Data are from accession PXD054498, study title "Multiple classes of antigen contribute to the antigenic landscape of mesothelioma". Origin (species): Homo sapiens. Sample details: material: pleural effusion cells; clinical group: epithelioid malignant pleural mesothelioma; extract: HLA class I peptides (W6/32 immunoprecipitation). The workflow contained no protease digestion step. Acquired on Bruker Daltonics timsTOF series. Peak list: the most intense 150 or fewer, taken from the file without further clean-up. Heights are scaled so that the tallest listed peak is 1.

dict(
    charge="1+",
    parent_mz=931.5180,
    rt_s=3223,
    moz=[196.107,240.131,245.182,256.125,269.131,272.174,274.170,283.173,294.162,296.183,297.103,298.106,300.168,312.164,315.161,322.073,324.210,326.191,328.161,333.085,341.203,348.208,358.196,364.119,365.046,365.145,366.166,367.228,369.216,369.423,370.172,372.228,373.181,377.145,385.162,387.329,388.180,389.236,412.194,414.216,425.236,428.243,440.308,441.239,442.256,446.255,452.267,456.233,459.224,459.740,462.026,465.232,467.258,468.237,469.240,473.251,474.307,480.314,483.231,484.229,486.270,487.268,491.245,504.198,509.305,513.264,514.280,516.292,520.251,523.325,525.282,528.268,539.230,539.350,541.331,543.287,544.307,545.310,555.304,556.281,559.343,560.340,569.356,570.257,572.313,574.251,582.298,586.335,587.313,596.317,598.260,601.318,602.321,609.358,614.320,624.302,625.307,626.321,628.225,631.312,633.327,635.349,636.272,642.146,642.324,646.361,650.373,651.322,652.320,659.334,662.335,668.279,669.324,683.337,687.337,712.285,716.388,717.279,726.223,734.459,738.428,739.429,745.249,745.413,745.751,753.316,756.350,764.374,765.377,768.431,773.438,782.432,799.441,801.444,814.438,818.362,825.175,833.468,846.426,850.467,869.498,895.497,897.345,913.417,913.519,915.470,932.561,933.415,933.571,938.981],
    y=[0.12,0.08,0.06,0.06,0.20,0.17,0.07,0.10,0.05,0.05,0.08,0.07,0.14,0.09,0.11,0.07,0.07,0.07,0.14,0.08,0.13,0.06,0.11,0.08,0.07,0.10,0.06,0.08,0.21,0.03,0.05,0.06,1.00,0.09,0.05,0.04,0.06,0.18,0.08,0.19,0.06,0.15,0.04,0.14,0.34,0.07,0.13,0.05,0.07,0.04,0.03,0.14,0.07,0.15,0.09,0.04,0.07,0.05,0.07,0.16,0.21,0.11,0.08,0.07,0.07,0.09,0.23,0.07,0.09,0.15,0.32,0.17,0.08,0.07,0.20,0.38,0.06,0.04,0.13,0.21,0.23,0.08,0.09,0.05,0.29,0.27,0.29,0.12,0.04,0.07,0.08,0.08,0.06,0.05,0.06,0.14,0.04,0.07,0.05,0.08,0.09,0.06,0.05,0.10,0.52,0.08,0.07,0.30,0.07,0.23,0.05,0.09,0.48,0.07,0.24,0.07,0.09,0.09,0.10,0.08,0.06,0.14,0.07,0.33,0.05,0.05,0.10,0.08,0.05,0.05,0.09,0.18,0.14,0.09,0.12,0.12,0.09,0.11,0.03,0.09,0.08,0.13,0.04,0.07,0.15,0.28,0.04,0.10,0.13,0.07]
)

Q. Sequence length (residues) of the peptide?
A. 9 residues.

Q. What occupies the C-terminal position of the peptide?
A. The residue is leucine or isoleucine (L/I).

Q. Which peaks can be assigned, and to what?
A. [(245.182, "y2"), (389.236, "y4"), (446.255, "y5"), (559.343, "y6"), (745.413, "y7"), (373.181, "b3"), (486.270, "b4"), (543.287, "b5"), (687.337, "b7"), (428.243, "y5-H2O"), (541.331, "y6-H2O"), (525.282, "b5-H2O"), (582.298, "b6-H2O"), (669.324, "b7-H2O"), (782.432, "b8-H2O"), (913.519, "prec-H2O"), (315.161, "internal-IGGS"), (414.216, "internal-WIGG"), (487.268, "b4 13C"), (560.340, "y6 13C")]

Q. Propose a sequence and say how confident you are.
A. SVWIGGSIL
Estimated probability: 99%